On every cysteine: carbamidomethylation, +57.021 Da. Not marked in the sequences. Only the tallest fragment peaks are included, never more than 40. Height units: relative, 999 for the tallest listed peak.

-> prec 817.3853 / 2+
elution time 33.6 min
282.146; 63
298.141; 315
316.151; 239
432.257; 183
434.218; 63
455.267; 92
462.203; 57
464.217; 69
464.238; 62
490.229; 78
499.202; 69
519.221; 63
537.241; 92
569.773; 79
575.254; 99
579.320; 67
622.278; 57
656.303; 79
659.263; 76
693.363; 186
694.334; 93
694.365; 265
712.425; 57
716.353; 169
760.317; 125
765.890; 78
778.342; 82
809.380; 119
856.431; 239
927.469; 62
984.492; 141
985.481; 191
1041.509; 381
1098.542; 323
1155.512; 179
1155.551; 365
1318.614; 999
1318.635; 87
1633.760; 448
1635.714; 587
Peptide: DSLYGGGGAYNFGTVR
Confidence: 99%
Modifications: none
Elemental formula: C72H104N20O24
Precursor error: +1.7 ppm
Share of listed intensity explained: 64%
Protein match: TonB-dependent receptor (CCNA_00700, A0A0H3C632)
Species: Caulobacter vibrioides
Residues the ladder does not order: D1-S2, G13-R16
Interpreted peaks: y13 at 1318.61 | prec at 1633.76 | y10 at 1041.51 | y12 at 1155.55 | y11 at 1098.54 | b3-H2O at 298.14 | b3 at 316.15 | y7 at 856.43 | y6 at 693.36 | y4 at 432.26 | y14^2 at 716.35 | y9 at 984.49 | b9-H2O at 760.32 | b6-H2O at 575.25 | b9 at 778.34 | y12-NH3^2 at 569.77 | y5 at 579.32 | y8 at 927.47 | y8^2 at 464.24

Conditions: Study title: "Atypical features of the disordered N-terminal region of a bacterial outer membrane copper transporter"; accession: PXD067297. Organism: Caulobacter vibrioides NA1000. Sample conditions: strain: NA1000; medium: PYE. The digesting enzyme was trypsin. These spectra were measured on timsTOF Pro.